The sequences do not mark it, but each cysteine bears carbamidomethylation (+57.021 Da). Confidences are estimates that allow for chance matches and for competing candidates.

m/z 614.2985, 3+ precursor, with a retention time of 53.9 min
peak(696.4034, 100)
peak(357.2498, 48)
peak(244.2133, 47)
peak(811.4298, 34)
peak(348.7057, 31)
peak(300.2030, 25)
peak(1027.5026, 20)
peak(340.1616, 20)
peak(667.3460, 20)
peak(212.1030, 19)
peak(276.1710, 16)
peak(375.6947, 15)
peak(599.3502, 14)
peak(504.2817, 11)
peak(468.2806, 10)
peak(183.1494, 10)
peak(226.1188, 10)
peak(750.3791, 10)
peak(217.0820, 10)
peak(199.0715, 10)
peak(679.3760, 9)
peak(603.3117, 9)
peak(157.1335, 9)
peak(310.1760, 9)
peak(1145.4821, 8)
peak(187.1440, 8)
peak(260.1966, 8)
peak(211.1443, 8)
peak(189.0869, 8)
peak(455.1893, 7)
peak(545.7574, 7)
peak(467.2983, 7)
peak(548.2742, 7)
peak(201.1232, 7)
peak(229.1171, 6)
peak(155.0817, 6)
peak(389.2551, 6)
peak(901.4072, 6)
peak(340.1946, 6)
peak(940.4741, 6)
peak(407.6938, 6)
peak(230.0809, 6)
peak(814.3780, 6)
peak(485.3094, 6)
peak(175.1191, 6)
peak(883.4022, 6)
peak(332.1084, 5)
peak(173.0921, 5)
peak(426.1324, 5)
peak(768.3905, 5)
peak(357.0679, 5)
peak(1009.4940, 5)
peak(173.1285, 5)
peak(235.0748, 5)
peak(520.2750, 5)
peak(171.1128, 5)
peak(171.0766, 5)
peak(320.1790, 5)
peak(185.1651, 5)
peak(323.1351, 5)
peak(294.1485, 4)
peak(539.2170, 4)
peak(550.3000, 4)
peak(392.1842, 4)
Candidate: FKLDYM(+15.99)SEDPNQPLK, 99%
Modified residues: oxidation on M6
Formula: C82H125N19O27S
Intensity explained: 73%
Backbone bonds with an ion: 12 of 14
What each peak is: {"y6": 696.4034, "y3": 357.2498, "y7": 811.4298, "y6(2+)": 348.7057, "y9": 1027.5026, "internal PNQ": 340.1616, "b5": 667.3460, "internal PN": 212.1030, "b2": 276.1710, "y5": 599.3502, "b4": 504.2817, "y4-NH3": 468.2806, "internal PL-CO": 183.1494, "internal QP": 226.1188, "b6-CH4SO": 750.3791, "internal SE": 217.0820, "internal SE-H2O": 199.0715, "y6-NH3": 679.3760, "b9": 1145.4821, "y2": 260.1966, "internal PL": 211.1443, "internal SE-CO": 189.0869, "internal DPNQ": 455.1893, "y4-H2O": 467.2983, "internal LD-CO": 201.1232, "internal LD": 229.1171, "b3": 389.2551, "b7": 901.4072, "y6-NH3(2+)": 340.1946, "y8": 940.4741, "b6(2+)": 407.6938, "b6": 814.3780, "y4": 485.3094, "b7-H2O": 883.4022, "internal SED": 332.1084, "internal DYM(+15.99)": 426.1324, "y9-H2O": 1009.4940, "internal M(+15.99)S": 235.0748, "internal KLDY": 520.2750, "internal LDYM(+15.99)": 539.2170, "internal PNQPL": 550.3000, "internal LDY": 392.1842}

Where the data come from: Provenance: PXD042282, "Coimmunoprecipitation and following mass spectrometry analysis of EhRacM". The analysed material came from Entamoeba histolytica HM-1:IMSS. Sample details: strain: HM-1:IMSS; material: trophozoites; genotype: empty vector (pEhEx-HA mock); treatment: DSP crosslinking; medium: BIS medium; extract: anti-HA co-immunoprecipitation eluate. Enzyme used for proteolysis: trypsin. The instrument used was Orbitrap Fusion Lumos.